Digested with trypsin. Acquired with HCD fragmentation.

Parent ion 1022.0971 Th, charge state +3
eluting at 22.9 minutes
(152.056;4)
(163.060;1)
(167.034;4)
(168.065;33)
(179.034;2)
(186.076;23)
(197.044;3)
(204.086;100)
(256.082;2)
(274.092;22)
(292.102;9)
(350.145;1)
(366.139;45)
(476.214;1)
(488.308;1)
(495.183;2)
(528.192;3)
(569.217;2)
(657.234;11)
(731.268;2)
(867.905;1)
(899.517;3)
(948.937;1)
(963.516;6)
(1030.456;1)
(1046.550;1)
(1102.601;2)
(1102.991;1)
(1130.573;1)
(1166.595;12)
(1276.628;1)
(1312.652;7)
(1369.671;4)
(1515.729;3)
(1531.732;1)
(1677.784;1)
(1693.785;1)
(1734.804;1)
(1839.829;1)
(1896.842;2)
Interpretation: unidentified
Measured neutral mass: 3063.269 Da